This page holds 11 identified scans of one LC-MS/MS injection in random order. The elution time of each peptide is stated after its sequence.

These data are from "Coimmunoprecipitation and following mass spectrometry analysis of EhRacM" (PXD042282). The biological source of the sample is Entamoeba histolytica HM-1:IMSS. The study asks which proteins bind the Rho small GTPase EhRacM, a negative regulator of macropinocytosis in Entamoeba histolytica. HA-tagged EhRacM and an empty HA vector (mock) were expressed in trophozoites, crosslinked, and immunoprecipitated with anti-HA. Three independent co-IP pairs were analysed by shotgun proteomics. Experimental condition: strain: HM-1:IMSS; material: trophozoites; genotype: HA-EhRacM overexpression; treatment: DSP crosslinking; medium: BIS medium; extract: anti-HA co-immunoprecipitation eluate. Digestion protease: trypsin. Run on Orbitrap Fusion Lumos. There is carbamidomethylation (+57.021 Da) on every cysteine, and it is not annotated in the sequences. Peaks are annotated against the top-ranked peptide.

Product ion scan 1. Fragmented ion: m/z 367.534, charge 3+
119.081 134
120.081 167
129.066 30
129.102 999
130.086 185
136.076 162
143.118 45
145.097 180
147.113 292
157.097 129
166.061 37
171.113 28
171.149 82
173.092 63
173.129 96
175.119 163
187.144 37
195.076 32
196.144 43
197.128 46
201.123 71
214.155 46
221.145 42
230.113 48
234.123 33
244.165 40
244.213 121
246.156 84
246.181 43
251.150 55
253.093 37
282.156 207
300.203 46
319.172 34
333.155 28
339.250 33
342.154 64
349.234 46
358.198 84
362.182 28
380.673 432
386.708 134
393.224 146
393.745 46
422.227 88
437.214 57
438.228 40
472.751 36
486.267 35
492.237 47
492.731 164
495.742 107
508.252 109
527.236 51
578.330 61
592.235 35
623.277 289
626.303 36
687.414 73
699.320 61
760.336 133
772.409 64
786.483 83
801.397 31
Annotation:
| m/z | ion |
|---|---|
| 147.113 | y1+ |
| 246.181 | y2+ |
| 578.330 | y5+ |
| 358.198 | y6++ |
| 772.409 | y7+ |
| 386.708 | y7++ |
| 422.227 | y8++ |
| 472.751 | y9++ |
| 157.097 | b2+ |
| 130.086 | y1-NH3+ |
| 129.102 | a2+ |
| 333.155 | int. NFA |
| 120.081 | immonium F |
Top hit: GVTAGHNFAVK [almost certain]
Likely co-fragmented peptide: TQIHDDFAR, 3+, precursor 368.18. Ions: y1+ 175.119, b2+ 230.113, y2+ 246.156, y3+ 393.224, y4+ 508.252, y5+ 623.277, y6+ 760.336
Recorded at 32.8 min

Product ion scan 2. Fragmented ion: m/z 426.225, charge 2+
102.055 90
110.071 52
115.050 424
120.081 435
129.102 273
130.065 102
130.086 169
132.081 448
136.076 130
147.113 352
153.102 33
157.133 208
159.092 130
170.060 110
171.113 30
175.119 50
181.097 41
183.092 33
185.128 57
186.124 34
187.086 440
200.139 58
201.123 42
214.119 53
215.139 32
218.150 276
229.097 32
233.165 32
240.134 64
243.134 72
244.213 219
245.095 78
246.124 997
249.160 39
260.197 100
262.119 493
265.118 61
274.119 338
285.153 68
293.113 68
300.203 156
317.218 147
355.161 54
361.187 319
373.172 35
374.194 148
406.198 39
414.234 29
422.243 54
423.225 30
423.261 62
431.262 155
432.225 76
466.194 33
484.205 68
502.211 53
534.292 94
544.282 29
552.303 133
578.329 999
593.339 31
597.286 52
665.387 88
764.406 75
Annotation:
| m/z | ion |
|---|---|
| 147.113 | y1+ |
| 218.150 | y2+ |
| 317.218 | y3+ |
| 431.262 | y4+ |
| 578.329 | y5+ |
| 764.406 | y6+ |
| 274.119 | b2+ |
| 129.102 | y1-H2O+ |
| 130.086 | y1-NH3+ |
| 200.139 | y2-H2O+ |
| 201.123 | y2-NH3+ |
| 414.234 | y4-NH3+ |
| 374.194 | y6-NH3++ |
| 246.124 | a2+ |
| 171.113 | int. VA |
| 186.124 | int. NV-CO |
| 214.119 | int. NV |
| 262.119 | int. FN |
| 361.187 | int. FNV |
| 432.225 | int. FNVA |
| 120.081 | immonium F |
| 159.092 | immonium W |
Top hit: SWFNVAK [almost certain]
Recorded at 58.0 min

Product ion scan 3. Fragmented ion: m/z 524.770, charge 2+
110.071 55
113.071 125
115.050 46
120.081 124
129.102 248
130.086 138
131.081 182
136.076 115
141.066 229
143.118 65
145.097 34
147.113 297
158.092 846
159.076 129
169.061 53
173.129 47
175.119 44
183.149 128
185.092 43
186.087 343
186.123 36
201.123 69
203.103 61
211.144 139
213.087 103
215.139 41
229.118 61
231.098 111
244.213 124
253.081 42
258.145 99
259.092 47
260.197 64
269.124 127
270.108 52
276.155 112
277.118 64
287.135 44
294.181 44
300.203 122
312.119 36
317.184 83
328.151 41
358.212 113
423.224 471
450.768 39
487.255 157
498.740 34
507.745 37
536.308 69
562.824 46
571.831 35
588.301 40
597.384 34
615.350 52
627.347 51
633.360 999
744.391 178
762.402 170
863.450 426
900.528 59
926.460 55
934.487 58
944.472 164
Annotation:
| m/z | ion |
|---|---|
| 147.113 | y1+ |
| 276.155 | y2+ |
| 423.224 | y3+ |
| 536.308 | y4+ |
| 633.360 | y5+ |
| 317.184 | y5++ |
| 762.402 | y6+ |
| 863.450 | y7+ |
| 934.487 | y8+ |
| 186.087 | b2+ |
| 287.135 | b3+ |
| 129.102 | y1-H2O+ |
| 130.086 | y1-NH3+ |
| 258.145 | y2-H2O+ |
| 615.350 | y5-H2O+ |
| 744.391 | y6-H2O+ |
| 169.061 | b2-NH3+ |
| 269.124 | b3-H2O+ |
| 270.108 | b3-NH3+ |
| 158.092 | a2+ |
| 183.149 | int. PI-CO |
| 203.103 | int. TE-CO |
| 211.144 | int. PI |
| 213.087 | int. TE-H2O |
| 231.098 | int. TE |
| 277.118 | int. FE |
| 328.151 | int. TEP |
| 358.212 | int. PIF |
| 487.255 | int. EPIF |
| 120.081 | immonium F |
Top hit: NATEPIFEK [almost certain]
Recorded at 43.1 min

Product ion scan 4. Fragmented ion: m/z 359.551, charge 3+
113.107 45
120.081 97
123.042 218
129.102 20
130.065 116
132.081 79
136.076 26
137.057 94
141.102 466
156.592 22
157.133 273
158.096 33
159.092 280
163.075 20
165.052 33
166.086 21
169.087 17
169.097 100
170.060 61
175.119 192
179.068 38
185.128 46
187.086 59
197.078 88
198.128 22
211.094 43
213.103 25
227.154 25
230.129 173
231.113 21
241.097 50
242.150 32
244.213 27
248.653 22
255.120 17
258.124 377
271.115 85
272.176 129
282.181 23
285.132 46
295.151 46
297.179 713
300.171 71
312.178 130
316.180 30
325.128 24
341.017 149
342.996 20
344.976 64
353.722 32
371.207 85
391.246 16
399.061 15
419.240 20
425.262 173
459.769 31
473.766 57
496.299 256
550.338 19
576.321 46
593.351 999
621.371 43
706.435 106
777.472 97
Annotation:
| m/z | ion |
|---|---|
| 175.119 | y1+ |
| 312.178 | y2+ |
| 156.592 | y2++ |
| 425.262 | y3+ |
| 496.299 | y4+ |
| 248.653 | y4++ |
| 593.351 | y5+ |
| 297.179 | y5++ |
| 706.435 | y6+ |
| 353.722 | y6++ |
| 777.472 | y7+ |
| 300.171 | b2+ |
| 371.207 | b3+ |
| 295.151 | y2-NH3+ |
| 576.321 | y5-NH3+ |
| 473.766 | y8-NH3++ |
| 272.176 | a2+ |
| 141.102 | int. PA-CO |
| 157.133 | int. AI-CO |
| 169.097 | int. PA |
| 185.128 | int. AI |
| 230.129 | int. WA-CO |
| 258.124 | int. WA |
| 282.181 | int. AIP |
| 419.240 | int. PAIH |
| 159.092 | immonium W |
Top hit: IWAIPAIHR [almost certain]
Recorded at 62.6 min

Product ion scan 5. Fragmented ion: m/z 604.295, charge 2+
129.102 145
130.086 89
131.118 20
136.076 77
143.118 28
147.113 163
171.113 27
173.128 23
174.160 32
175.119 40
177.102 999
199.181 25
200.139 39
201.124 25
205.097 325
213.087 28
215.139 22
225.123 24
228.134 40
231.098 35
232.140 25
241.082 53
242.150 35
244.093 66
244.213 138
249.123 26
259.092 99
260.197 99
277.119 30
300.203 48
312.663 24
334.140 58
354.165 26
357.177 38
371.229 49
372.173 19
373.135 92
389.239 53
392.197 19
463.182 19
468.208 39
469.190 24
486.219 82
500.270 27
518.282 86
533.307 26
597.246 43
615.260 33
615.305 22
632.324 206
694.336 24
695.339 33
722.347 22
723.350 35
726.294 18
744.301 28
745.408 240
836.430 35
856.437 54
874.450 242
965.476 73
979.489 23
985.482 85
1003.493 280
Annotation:
| m/z | ion |
|---|---|
| 147.113 | y1+ |
| 260.197 | y2+ |
| 389.239 | y3+ |
| 518.282 | y4+ |
| 632.324 | y5+ |
| 745.408 | y6+ |
| 874.450 | y7+ |
| 1003.493 | y8+ |
| 205.097 | b2+ |
| 334.140 | b3+ |
| 463.182 | b4+ |
| 129.102 | y1-H2O+ |
| 130.086 | y1-NH3+ |
| 371.229 | y3-H2O+ |
| 500.270 | y4-H2O+ |
| 856.437 | y7-H2O+ |
| 985.482 | y8-H2O+ |
| 177.102 | a2+ |
| 200.139 | int. LN-CO |
| 228.134 | int. LN |
| 231.098 | int. EE-CO |
| 241.082 | int. EE-H2O |
| 244.093 | int. NE |
| 249.123 | int. FE-CO |
| 259.092 | int. EE |
| 277.119 | int. FE |
| 354.165 | int. EEL-H2O |
| 357.177 | int. ELN |
| 372.173 | int. EEL |
| 373.135 | int. NEE |
| 486.219 | int. EELN |
Top hit: GFEELNEEIK [almost certain]
Recorded at 55.8 min

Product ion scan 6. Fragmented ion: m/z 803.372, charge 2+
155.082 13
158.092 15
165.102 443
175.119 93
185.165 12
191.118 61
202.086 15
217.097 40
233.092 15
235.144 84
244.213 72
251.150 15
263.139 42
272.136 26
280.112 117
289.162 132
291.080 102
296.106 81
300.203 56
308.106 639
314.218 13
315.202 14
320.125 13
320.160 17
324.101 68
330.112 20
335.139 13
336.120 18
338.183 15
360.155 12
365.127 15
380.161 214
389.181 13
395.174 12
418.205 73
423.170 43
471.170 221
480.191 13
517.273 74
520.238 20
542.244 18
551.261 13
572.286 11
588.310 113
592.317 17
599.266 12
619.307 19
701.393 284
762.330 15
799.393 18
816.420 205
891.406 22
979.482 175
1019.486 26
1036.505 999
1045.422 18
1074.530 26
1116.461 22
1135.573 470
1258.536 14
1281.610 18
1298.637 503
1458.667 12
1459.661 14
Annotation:
| m/z | ion |
|---|---|
| 175.119 | y1+ |
| 289.162 | y2+ |
| 418.205 | y3+ |
| 517.273 | y4+ |
| 588.310 | y5+ |
| 701.393 | y6+ |
| 816.420 | y7+ |
| 979.482 | y8+ |
| 1036.505 | y9+ |
| 1135.573 | y10+ |
| 1298.637 | y11+ |
| 1458.667 | y12+ |
| 308.106 | b2+ |
| 471.170 | b3+ |
| 158.092 | y1-NH3+ |
| 272.136 | y2-NH3+ |
| 799.393 | y7-NH3+ |
| 1019.486 | y9-NH3+ |
| 1281.610 | y11-NH3+ |
| 280.112 | a2+ |
| 235.144 | int. YV-CO |
| 263.139 | int. YV |
| 296.106 | int. CY-CO |
| 320.160 | int. YVG |
| 324.101 | int. CY |
| 336.120 | int. GYD |
| 423.170 | int. CYV |
| 480.191 | int. CYVG |
| 1459.661 | y12+ M+1 |
Top hit: FCYVGYDLAVENR [almost certain]
Recorded at 65.8 min

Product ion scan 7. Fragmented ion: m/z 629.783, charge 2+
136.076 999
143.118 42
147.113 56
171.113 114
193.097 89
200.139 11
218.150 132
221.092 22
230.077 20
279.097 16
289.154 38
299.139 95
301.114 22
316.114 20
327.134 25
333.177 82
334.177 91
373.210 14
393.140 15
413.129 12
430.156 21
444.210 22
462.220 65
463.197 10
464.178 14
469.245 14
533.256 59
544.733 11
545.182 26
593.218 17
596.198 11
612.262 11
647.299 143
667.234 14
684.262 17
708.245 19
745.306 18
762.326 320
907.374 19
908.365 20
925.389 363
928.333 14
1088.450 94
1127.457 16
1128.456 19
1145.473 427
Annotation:
| m/z | ion |
|---|---|
| 147.113 | y1+ |
| 218.150 | y2+ |
| 333.177 | y3+ |
| 462.220 | y4+ |
| 533.256 | y5+ |
| 647.299 | y6+ |
| 762.326 | y7+ |
| 925.389 | y8+ |
| 463.197 | y8++ |
| 1088.450 | y9+ |
| 544.733 | y9++ |
| 1145.473 | y10+ |
| 171.113 | b2+ |
| 334.177 | b3+ |
| 612.262 | b5+ |
| 200.139 | y2-H2O+ |
| 444.210 | y4-H2O+ |
| 745.306 | y7-NH3+ |
| 907.374 | y8-H2O+ |
| 1127.457 | y10-H2O+ |
| 1128.456 | y10-NH3+ |
| 143.118 | a2+ |
| 193.097 | int. GY-CO |
| 221.092 | int. GY |
| 230.077 | int. DN |
| 279.097 | int. YD |
| 299.139 | int. YY-CO |
| 301.114 | int. DNA |
| 316.114 | int. AED |
| 327.134 | int. YY |
| 393.140 | int. YDN |
| 430.156 | int. DNAE |
| 464.178 | int. YDNA |
| 136.076 | immonium Y |
Top hit: IGYYDNAEDAK [almost certain]
Recorded at 38.0 min

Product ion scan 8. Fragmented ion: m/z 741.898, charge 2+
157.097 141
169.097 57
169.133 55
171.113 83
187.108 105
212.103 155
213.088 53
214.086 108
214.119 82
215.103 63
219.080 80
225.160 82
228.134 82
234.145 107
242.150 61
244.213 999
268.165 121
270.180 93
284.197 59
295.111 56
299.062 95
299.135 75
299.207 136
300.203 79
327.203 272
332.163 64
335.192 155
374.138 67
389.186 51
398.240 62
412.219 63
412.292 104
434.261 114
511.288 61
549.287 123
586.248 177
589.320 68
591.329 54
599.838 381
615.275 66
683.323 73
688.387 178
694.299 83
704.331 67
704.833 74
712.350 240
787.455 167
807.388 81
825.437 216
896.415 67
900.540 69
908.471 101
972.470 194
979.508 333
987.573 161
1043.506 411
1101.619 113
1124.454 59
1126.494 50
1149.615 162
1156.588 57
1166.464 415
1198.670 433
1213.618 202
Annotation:
| m/z | ion |
|---|---|
| 234.145 | y2+ |
| 335.192 | y3+ |
| 434.261 | y4+ |
| 549.287 | y5+ |
| 712.350 | y6+ |
| 825.437 | y7+ |
| 972.470 | y8+ |
| 1043.506 | y9+ |
| 1156.588 | y10+ |
| 1213.618 | y11+ |
| 157.097 | b2+ |
| 270.180 | b3+ |
| 327.203 | b4+ |
| 908.471 | y8-CH4SO+ |
| 979.508 | y9-CH4SO+ |
| 1149.615 | y11-CH4SO+ |
| 299.207 | a4+ |
| 242.150 | int. GIA |
| 284.197 | int. LGI |
| 332.163 | int. IAM[+15.9949] |
| 389.186 | int. GIAM[+15.9949] |
Top hit: GVLGIAM[+15.9949]IYDVTSK [almost certain]
Recorded at 72.4 min

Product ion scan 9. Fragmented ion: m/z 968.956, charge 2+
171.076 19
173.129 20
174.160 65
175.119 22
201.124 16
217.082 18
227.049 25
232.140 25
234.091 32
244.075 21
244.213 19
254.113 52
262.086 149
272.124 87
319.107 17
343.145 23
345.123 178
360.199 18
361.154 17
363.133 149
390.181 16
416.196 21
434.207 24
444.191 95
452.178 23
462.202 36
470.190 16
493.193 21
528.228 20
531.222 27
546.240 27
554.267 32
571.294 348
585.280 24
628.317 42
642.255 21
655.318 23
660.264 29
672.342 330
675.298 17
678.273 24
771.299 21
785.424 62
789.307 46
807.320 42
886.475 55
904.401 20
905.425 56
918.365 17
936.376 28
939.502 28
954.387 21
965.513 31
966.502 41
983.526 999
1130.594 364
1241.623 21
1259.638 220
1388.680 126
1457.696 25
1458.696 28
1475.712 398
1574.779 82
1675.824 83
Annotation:
| m/z | ion |
|---|---|
| 175.119 | y1+ |
| 232.140 | y2+ |
| 360.199 | y3+ |
| 571.294 | y5+ |
| 672.342 | y6+ |
| 785.424 | y7+ |
| 886.475 | y8+ |
| 983.526 | y9+ |
| 1130.594 | y10+ |
| 1259.638 | y11+ |
| 1388.680 | y12+ |
| 1475.712 | y13+ |
| 1574.779 | y14+ |
| 1675.824 | y15+ |
| 262.086 | b2+ |
| 363.133 | b3+ |
| 462.202 | b4+ |
| 678.273 | b6+ |
| 807.320 | b7+ |
| 954.387 | b8+ |
| 554.267 | y5-NH3+ |
| 655.318 | y6-NH3+ |
| 965.513 | y9-H2O+ |
| 966.502 | y9-NH3+ |
| 1241.623 | y11-H2O+ |
| 1457.696 | y13-H2O+ |
| 1458.696 | y13-NH3+ |
| 244.075 | b2-H2O+ |
| 345.123 | b3-H2O+ |
| 444.191 | b4-H2O+ |
| 531.222 | b5-H2O+ |
| 660.264 | b6-H2O+ |
| 789.307 | b7-H2O+ |
| 936.376 | b8-H2O+ |
| 234.091 | a2+ |
| 434.207 | a4+ |
| 173.129 | int. TV-CO |
| 201.124 | int. TV |
| 217.082 | int. SE |
| 343.145 | int. CTV-H2O |
| 361.154 | int. CTV |
| 493.193 | int. SEEF |
Top hit: TCTVSEEFPTITPNQGR [almost certain]
Recorded at 59.0 min

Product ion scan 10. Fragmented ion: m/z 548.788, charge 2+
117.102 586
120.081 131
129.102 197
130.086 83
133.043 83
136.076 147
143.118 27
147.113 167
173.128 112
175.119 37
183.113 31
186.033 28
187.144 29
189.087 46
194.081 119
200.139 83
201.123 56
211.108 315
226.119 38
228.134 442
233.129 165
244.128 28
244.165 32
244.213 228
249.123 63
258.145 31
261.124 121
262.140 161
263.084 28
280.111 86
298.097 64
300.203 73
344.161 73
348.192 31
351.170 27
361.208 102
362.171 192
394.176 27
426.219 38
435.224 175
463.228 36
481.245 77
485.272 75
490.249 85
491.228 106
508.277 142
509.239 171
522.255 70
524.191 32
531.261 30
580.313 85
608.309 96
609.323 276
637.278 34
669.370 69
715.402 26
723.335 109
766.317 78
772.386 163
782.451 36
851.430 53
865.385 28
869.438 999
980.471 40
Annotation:
| m/z | ion |
|---|---|
| 147.113 | y1+ |
| 262.140 | y2+ |
| 361.208 | y3+ |
| 508.277 | y4+ |
| 609.323 | y5+ |
| 772.386 | y6+ |
| 869.438 | y7+ |
| 435.224 | y7++ |
| 228.134 | b2+ |
| 129.102 | y1-H2O+ |
| 130.086 | y1-NH3+ |
| 244.128 | y2-H2O+ |
| 851.430 | y7-H2O+ |
| 426.219 | y7-H2O++ |
| 980.471 | y8-NH3+ |
| 490.249 | y8-H2O++ |
| 211.108 | b2-NH3+ |
| 200.139 | a2+ |
| 226.119 | int. QP |
| 233.129 | int. PY-CO |
| 249.123 | int. TF |
| 261.124 | int. PY |
| 344.161 | int. PYT-H2O |
| 348.192 | int. TFV |
| 362.171 | int. PYT |
| 509.239 | int. PYTF |
| 608.309 | int. PYTFV |
| 723.335 | int. PYTFVD |
| 120.081 | immonium F |
| 136.076 | immonium Y |
Top hit: VQPYTFVDK [almost certain]
Likely co-fragmented peptide: HCPEIEVIGLTHNK, 3+, precursor 549.62. Ions: b2+ 298.097, b4+ 524.191, b5+ 637.278, y6+ 669.370, b6+ 766.317, y7+ 782.451, b7+ 865.385
Recorded at 49.8 min

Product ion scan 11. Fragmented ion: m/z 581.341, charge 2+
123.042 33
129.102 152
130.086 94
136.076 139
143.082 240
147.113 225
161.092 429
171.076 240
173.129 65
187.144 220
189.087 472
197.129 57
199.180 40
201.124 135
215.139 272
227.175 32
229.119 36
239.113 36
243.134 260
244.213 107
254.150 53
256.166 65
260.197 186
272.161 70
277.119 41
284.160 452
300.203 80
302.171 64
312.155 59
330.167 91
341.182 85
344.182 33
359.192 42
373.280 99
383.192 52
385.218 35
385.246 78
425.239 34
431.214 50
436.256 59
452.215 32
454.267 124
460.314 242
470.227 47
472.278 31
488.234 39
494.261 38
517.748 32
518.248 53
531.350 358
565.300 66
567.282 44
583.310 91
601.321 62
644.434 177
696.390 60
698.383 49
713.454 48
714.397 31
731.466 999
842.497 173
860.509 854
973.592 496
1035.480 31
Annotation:
| m/z | ion |
|---|---|
| 147.113 | y1+ |
| 260.197 | y2+ |
| 373.280 | y3+ |
| 460.314 | y4+ |
| 531.350 | y5+ |
| 644.434 | y6+ |
| 731.466 | y7+ |
| 860.509 | y8+ |
| 973.592 | y9+ |
| 189.087 | b2+ |
| 302.171 | b3+ |
| 431.214 | b4+ |
| 518.248 | b5+ |
| 129.102 | y1-H2O+ |
| 130.086 | y1-NH3+ |
| 713.454 | y7-H2O+ |
| 842.497 | y8-H2O+ |
| 171.076 | b2-H2O+ |
| 284.160 | b3-H2O+ |
| 161.092 | a2+ |
| 173.129 | int. SI-CO |
| 187.144 | int. TL-CO |
| 197.129 | int. TL-H2O |
| 199.180 | int. LL-CO |
| 201.124 | int. SI |
| 215.139 | int. TL |
| 227.175 | int. LL |
| 243.134 | int. LE |
| 254.150 | int. SIA-H2O |
| 272.161 | int. SIA |
| 312.155 | int. LES-H2O |
| 330.167 | int. LES |
| 344.182 | int. TLE |
| 359.192 | int. SIAS |
| 385.246 | int. IASL |
Top hit: STLESIASLLK [almost certain]
Recorded at 78.2 min